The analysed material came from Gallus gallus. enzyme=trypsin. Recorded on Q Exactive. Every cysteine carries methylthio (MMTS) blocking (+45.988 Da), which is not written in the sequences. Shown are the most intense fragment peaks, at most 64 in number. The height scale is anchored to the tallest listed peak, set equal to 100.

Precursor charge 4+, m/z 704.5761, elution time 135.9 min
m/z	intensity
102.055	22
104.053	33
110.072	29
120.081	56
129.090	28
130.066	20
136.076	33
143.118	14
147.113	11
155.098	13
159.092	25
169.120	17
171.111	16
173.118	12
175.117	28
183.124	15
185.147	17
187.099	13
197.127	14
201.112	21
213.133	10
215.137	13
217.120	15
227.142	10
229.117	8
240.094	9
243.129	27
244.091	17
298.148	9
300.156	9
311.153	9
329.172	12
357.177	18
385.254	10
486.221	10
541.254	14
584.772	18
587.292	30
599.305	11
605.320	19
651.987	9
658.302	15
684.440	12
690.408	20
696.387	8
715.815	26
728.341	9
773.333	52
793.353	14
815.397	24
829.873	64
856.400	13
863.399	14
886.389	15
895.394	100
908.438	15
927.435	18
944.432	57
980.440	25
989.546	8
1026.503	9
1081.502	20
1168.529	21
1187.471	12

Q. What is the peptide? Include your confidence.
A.
1. IGGELEEQAVMLDDFSHELDSTHSR (high)

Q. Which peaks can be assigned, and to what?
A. 175.117 [y1]; 587.292 [y5]; 815.397 [y7]; 944.432 [y8]; 1081.502 [y9]; 541.254 [y9^2+]; 1168.529 [y10]; 584.772 [y10^2+]; 658.302 [y11^2+]; 715.815 [y12^2+]; 773.333 [y13^2+]; 829.873 [y14^2+]; 895.394 [y15^2+]; 980.440 [y17^2+]; 863.399 [y22^3+]; 171.111 [b2]; 357.177 [b4]; 599.305 [b6]; 728.341 [b7]; 856.400 [b8]; 927.435 [b9]; 1026.503 [b10]; 886.389 [y15-18^2+]; 143.118 [a2]; 229.117 [internal LD]; 244.091 [internal GGE]; 300.156 [internal GEL]; 102.055 [immonium E]; 104.053 [immonium M]; 110.072 [immonium H]; 120.081 [immonium F]

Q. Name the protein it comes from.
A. Syntaxin-6 (STX6, Q5ZL19), residues 189 to 213 (shared; other genes: 1).